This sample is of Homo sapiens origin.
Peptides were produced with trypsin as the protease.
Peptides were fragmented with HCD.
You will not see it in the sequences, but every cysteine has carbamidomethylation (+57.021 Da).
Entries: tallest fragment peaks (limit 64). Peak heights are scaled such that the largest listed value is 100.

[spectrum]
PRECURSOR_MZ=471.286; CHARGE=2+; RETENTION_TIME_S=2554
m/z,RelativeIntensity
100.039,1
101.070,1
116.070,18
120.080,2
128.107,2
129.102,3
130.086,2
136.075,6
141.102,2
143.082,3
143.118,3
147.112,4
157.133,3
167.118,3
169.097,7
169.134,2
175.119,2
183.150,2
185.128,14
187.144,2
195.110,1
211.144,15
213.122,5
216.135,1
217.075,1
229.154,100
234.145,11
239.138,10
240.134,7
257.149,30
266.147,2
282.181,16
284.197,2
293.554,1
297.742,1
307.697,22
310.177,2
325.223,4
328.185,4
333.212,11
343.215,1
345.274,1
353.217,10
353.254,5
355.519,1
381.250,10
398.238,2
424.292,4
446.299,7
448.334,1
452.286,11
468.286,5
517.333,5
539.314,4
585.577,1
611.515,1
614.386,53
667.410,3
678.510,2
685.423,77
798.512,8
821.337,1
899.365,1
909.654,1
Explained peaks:
a2 229.154
y7 685.423
y6 614.386
b2 257.149
y6(2+) 307.697
a1 116.070
int IAP 282.181
int IA 185.128
y3 333.212
y2 234.145
int IAPA 353.217
b2-H2O 239.138
int PALV 381.250
y8 798.512
y4 446.299
int AP 169.097
int APA 240.134
y5 517.333
b3 328.185
y1 147.112
y1-H2O 129.102
y7-H2O 667.410
int IA-CO 157.133
int AP-CO 141.102
y1-NH3 130.086
b3-H2O 310.177
int ALV 284.197
y2-H2O 216.135
y7(2+) 343.215
Proposed peptide: (+42.01)-TIAPALVSK (secure)
Mods: acetylation on the N-terminus; Formula: C43H76N10O13; Monoisotopic mass: 940.5593 Da; Intensity explained: 82%; Protein match: Alpha-enolase (ENO1, P06733); Residues: 72-80; Observed mass: 940.557 Da; Order not shown by the fragments: none